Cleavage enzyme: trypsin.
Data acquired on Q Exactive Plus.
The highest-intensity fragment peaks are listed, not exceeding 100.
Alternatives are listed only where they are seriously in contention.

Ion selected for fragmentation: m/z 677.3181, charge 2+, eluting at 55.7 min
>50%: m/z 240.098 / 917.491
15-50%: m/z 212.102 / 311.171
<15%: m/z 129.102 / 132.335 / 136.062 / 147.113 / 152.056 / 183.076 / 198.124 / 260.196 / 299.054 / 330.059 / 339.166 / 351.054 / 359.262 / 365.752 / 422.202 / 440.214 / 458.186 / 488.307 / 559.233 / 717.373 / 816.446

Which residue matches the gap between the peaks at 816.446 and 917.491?
With a residue mass of 101.048, threonine (T) matches the gap of 101.045.

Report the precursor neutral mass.
The neutral mass is 1352.622 Da, from (m/z − 1.00728) × 2.

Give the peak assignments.
147.113,y1
260.196,y2
359.262,y3
488.307,y4
717.373,y6
816.446,y7
917.491,y8
129.102,y1-18
183.076,b2-98
240.098,b3-98
339.166,b4-98
440.214,b5-98
458.186,internal VNDE

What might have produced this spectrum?
#1 (ac)-AS(ph)GVTVNDEVIK (prob. 0.99)